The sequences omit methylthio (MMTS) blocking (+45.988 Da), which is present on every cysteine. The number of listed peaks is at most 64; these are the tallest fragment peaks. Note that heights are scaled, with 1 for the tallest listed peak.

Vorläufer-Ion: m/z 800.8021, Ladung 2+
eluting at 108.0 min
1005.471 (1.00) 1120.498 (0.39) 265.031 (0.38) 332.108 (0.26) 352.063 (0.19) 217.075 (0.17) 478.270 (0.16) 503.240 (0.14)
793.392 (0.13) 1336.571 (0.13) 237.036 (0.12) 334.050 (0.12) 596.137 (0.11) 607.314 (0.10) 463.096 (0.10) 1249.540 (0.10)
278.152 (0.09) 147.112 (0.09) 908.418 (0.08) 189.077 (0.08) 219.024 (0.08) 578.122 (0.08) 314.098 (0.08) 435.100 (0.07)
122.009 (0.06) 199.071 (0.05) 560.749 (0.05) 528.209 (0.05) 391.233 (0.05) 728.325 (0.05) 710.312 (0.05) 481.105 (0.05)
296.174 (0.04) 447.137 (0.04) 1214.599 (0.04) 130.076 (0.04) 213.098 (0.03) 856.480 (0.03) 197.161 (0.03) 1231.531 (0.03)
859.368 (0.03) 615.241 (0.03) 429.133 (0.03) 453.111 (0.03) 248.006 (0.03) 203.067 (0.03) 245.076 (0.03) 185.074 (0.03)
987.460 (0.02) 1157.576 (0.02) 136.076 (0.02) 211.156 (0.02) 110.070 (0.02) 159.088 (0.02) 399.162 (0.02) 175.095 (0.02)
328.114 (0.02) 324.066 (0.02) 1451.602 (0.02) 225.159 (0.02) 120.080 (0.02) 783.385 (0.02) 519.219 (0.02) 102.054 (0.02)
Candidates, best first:
1) CDSEDPDWQ[Deamidated]SLMK (secure, 99%)
Mods: deamidation on Q9 | Chemical formula: C65H97N15O26S3 | Calculated monoisotopic mass: 1599.5891 Da | Precursor mass error: +0.3 ppm | Intensity explained: 81% | Species: Heligmosomoides polygyrus | Neutral mass: 1599.590 Da | Residues whose order the peaks leave open: none
Fragment annotation:
1005.471 (1.00)(y8) 1120.498 (0.39)(y9) 265.031 (0.38)(b2) 332.108 (0.26)(internal DSE) 352.063 (0.19)(b3) 217.075 (0.17)(?) 478.270 (0.16)(y4) 503.240 (0.14)(y8++)
793.392 (0.13)(y6) 1336.571 (0.13)(y11) 237.036 (0.12)(a2) 334.050 (0.12)(b3-H2O) 596.137 (0.11)(b5) 607.314 (0.10)(y5) 463.096 (0.10)(b4-H2O) 1249.540 (0.10)(y10)
278.152 (0.09)(y2) 147.112 (0.09)(y1) 908.418 (0.08)(y7) 189.077 (0.08)(?) 219.024 (0.08)(?) 578.122 (0.08)(b5-H2O) 314.098 (0.08)(internal DSE-H2O) 435.100 (0.07)(?)
122.009 (0.06)(a1) 199.071 (0.05)(?) 560.749 (0.05)(y9++) 528.209 (0.05)(internal PDWQ[Deamidated]) 391.233 (0.05)(y3) 728.325 (0.05)(internal PDWQ[Deamidated]SL) 710.312 (0.05)(?) 481.105 (0.05)(b4)
296.174 (0.04)(?) 447.137 (0.04)(internal DSED) 1214.599 (0.04)(?) 130.076 (0.04)(?) 213.098 (0.03)(?) 856.480 (0.03)(?) 197.161 (0.03)(?) 1231.531 (0.03)(y10-H2O)
859.368 (0.03)(?) 615.241 (0.03)(internal PDWQ[Deamidated]S) 429.133 (0.03)(?) 453.111 (0.03)(a4) 248.006 (0.03)(?) 203.067 (0.03)(internal DS) 245.076 (0.03)(internal ED) 185.074 (0.03)(?)
987.460 (0.02)(y8-H2O) 1157.576 (0.02)(?) 136.076 (0.02)(?) 211.156 (0.02)(?) 110.070 (0.02)(?) 159.088 (0.02)(?) 399.162 (0.02)(?) 175.095 (0.02)(?)
328.114 (0.02)(internal DPD) 324.066 (0.02)(a3) 1451.602 (0.02)(y12) 225.159 (0.02)(?) 120.080 (0.02)(?) 783.385 (0.02)(?) 519.219 (0.02)(?) 102.054 (0.02)(imm. E)

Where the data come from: Origin (species): Heligmosomoides polygyrus bakeri. Sample conditions: material: excretory-secretory products; time: L4 stage (6 days post infection). Digestion of the proteins employed trypsin. Data acquired on LTQ Orbitrap Elite.